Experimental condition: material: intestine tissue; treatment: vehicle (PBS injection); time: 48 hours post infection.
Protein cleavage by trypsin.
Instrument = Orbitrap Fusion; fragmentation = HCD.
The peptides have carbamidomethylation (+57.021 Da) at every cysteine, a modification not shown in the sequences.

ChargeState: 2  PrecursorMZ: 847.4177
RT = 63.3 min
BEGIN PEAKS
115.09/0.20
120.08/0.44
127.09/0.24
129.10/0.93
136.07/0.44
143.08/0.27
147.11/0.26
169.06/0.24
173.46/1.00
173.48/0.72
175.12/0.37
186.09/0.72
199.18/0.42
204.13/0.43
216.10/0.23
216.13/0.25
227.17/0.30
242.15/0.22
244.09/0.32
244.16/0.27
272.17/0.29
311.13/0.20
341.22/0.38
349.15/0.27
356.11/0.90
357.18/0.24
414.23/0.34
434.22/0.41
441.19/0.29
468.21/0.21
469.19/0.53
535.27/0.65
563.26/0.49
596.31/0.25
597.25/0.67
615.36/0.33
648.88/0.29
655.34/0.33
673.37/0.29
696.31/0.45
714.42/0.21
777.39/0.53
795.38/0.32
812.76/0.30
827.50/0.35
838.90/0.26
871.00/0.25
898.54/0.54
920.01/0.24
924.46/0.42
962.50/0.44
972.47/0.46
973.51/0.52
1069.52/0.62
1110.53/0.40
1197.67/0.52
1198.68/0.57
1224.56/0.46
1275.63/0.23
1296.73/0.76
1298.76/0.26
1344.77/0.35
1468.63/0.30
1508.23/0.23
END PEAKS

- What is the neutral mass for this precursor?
  Computed: 1692.821 Da. Method: (m/z − 1.00728) × 2.

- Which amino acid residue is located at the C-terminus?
  Lysine, K.

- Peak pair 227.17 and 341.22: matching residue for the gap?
  A gap of 114.05 fits asparagine (N), residue mass 114.04.

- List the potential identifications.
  {"LLNENGEFTIETEGK": "99%"}

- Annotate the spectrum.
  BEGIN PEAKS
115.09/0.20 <unknown>
120.08/0.44 <imm. F>
127.09/0.24 <unknown>
129.10/0.93 <y1-H2O>
136.07/0.44 <unknown>
143.08/0.27 <unknown>
147.11/0.26 <y1>
169.06/0.24 <unknown>
173.46/1.00 <unknown>
173.48/0.72 <unknown>
175.12/0.37 <unknown>
186.09/0.72 <unknown>
199.18/0.42 <a2>
204.13/0.43 <y2>
216.10/0.23 <unknown>
216.13/0.25 <unknown>
227.17/0.30 <b2>
242.15/0.22 <unknown>
244.09/0.32 <unknown>
244.16/0.27 <unknown>
272.17/0.29 <unknown>
311.13/0.20 <unknown>
341.22/0.38 <b3>
349.15/0.27 <unknown>
356.11/0.90 <unknown>
357.18/0.24 <internal LNE>
414.23/0.34 <unknown>
434.22/0.41 <y4>
441.19/0.29 <unknown>
468.21/0.21 <unknown>
469.19/0.53 <unknown>
535.27/0.65 <unknown>
563.26/0.49 <y5>
596.31/0.25 <unknown>
597.25/0.67 <unknown>
615.36/0.33 <unknown>
648.88/0.29 <unknown>
655.34/0.33 <unknown>
673.37/0.29 <unknown>
696.31/0.45 <unknown>
714.42/0.21 <unknown>
777.39/0.53 <y7>
795.38/0.32 <unknown>
812.76/0.30 <unknown>
827.50/0.35 <unknown>
838.90/0.26 <parent-NH3(2+)>
871.00/0.25 <unknown>
898.54/0.54 <unknown>
920.01/0.24 <unknown>
924.46/0.42 <y8>
962.50/0.44 <unknown>
972.47/0.46 <unknown>
973.51/0.52 <unknown>
1069.52/0.62 <unknown>
1110.53/0.40 <y10>
1197.67/0.52 <unknown>
1198.68/0.57 <unknown>
1224.56/0.46 <y11>
1275.63/0.23 <unknown>
1296.73/0.76 <unknown>
1298.76/0.26 <unknown>
1344.77/0.35 <unknown>
1468.63/0.30 <unknown>
1508.23/0.23 <unknown>
END PEAKS

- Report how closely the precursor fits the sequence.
  Theoretical m/z 847.4176; mass error +0.1 ppm.